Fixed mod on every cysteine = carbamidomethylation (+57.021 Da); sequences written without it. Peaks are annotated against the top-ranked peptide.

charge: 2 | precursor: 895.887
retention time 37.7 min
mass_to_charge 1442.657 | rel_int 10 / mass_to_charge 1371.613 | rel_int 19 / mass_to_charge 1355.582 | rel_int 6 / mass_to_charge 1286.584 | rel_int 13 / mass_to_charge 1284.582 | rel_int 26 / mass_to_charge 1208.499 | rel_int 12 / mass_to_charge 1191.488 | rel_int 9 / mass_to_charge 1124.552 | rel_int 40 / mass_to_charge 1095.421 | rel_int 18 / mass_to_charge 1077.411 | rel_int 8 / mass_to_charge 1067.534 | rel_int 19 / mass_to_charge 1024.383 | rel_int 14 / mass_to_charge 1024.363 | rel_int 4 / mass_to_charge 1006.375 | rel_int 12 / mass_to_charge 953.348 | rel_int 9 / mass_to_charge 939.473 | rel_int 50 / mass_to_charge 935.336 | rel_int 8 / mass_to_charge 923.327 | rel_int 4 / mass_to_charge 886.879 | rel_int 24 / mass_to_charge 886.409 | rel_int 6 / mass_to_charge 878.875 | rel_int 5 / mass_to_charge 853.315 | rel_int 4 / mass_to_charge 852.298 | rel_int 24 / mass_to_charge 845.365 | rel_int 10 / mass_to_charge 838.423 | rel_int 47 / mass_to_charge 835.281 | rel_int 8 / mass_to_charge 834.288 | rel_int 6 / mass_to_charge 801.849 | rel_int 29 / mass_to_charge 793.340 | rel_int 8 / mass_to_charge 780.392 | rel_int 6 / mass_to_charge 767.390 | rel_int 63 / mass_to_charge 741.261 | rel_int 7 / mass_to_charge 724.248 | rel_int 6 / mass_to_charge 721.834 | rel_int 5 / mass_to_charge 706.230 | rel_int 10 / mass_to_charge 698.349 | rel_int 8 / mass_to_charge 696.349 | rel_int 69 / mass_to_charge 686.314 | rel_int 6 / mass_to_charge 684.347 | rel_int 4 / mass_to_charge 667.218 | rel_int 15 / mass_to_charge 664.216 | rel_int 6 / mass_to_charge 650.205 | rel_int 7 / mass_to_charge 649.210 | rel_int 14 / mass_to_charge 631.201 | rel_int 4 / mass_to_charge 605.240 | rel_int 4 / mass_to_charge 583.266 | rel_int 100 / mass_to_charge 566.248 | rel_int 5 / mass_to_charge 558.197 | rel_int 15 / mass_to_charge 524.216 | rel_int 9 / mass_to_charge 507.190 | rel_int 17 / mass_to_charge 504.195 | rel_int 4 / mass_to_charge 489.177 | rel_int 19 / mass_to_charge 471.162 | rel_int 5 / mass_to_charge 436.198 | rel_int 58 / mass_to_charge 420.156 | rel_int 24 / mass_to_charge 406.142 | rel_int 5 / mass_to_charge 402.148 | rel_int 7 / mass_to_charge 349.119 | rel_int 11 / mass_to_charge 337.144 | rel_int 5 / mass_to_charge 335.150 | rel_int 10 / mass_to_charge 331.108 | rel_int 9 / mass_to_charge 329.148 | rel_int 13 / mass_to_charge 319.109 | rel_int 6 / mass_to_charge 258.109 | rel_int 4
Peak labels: 335.150: y2 +CR, 436.198: y3 +T, 583.266: y4 +F, 696.349: y5 +I, 767.390: y6 +A, 1371.613: y12, 686.314: y12++, 1442.657: y13 +A, 721.834: y13++, 801.849: y14++ +C, 845.365: y15++ +S, 349.119: b3 +TSC, 420.156: b4 +A, 1024.383: b10, 1095.421: b11 +A, 1208.499: b12 +I, 1355.582: b13 +F, 566.248: y4-NH3, 793.340: y14-NH3++, 331.108: b3-H2O, 402.148: b4-H2O, 1006.375: b10-H2O, 1077.411: b11-H2O, 1191.488: b12-NH3, 886.879: parent-H2O++, 319.109: internal SCA
Best hit: TSCATCGQTGAIFTCR
Confidence: 45%
Alternative assignments: TSCATCGQTAGIFTCR, 30%
Measured neutral mass: 1789.759 Da

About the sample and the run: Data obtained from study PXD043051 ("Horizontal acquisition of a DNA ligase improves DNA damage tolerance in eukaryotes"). This one is from Adineta vaga. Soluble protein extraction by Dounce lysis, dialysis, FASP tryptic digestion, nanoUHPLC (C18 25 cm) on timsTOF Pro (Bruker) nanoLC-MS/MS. Recorded for this sample: material: whole animal soluble protein extract. Protease used: trypsin. Instrument = timsTOF Pro.